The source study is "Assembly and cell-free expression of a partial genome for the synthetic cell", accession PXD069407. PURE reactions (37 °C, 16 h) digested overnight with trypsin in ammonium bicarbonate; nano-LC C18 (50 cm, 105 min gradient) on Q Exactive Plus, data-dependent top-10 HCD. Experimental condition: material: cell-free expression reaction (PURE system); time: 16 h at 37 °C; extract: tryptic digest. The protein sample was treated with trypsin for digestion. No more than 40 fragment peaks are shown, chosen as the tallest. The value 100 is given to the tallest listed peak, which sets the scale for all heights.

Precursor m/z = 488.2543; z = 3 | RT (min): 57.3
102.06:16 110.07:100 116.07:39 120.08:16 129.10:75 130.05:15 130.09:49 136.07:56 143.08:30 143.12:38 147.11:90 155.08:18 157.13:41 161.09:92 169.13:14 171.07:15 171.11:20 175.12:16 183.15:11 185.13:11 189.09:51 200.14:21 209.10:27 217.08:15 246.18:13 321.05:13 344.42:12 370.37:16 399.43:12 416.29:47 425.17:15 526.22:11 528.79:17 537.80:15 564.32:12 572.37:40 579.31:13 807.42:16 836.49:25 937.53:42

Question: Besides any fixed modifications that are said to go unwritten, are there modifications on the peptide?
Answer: Modifications to report: none.

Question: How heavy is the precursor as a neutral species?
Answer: 1461.741 Da; that is (m/z − 1.00728) times 3.

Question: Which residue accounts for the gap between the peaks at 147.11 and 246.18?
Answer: The step is 99.07; valine (V) has residue mass 99.07 and matches it.

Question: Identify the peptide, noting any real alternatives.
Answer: TSEAHTTYGVIGVK, 99%

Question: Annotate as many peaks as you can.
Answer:
m/z 102.06: imm. E
m/z 110.07: imm. H
m/z 129.10: y1-H2O
m/z 130.09: y1-NH3
m/z 136.07: imm. Y
m/z 143.12: int IG-CO
m/z 147.11: y1
m/z 161.09: a2
m/z 171.07: b2-H2O
m/z 171.11: int IG
m/z 189.09: b2
m/z 209.10: int AH
m/z 217.08: int SE
m/z 246.18: y2
m/z 416.29: y4
m/z 425.17: int SEAH
m/z 526.22: b5
m/z 528.79: y10-H2O++
m/z 537.80: y10++
m/z 564.32: y11-H2O++
m/z 572.37: y6
m/z 836.49: y8
m/z 937.53: y9